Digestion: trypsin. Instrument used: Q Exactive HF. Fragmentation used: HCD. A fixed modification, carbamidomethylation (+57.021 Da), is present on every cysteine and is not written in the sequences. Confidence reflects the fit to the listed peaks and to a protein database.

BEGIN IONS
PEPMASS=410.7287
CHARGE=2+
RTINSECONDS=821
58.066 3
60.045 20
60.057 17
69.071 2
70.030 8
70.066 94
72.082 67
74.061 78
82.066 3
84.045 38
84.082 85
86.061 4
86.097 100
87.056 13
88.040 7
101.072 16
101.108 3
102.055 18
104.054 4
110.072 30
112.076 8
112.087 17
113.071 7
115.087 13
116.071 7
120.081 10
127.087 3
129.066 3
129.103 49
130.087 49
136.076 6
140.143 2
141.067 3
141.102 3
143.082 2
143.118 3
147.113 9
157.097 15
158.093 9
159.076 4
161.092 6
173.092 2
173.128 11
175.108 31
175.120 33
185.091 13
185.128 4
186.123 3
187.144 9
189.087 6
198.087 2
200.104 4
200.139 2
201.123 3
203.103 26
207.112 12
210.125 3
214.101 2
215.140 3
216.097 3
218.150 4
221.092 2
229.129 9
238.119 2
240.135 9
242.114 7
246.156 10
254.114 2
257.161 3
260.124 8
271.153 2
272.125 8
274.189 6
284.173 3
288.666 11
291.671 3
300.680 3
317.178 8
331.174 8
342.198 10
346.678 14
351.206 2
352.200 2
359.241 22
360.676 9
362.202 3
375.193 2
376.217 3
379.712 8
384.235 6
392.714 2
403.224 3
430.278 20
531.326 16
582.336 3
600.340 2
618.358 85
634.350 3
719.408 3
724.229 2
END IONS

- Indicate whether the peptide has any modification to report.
  Nope.

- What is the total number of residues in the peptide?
  Peptide length = 8 residues.

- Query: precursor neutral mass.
  819.443 Da, which is the difference m/z − 1.00728 multiplied by 2.

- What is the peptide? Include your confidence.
  1. TTSTAIAR - 0.99

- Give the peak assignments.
    60.045 S immonium
  74.061 a1
  86.097 L/I immonium
  112.087 R-NH3 immonium
  158.093 y1-NH3
  175.108 a2
  175.120 y1
  185.091 b2-H2O
  203.103 b2
  229.129 y2-NH3
  242.114 internal STA-H2O
  246.156 y2
  257.161 y5-H2O++
  260.124 internal STA
  272.125 b3-H2O
  300.680 y6-H2O++
  359.241 y3
  430.278 y4
  531.326 y5
  618.358 y6
  719.408 y7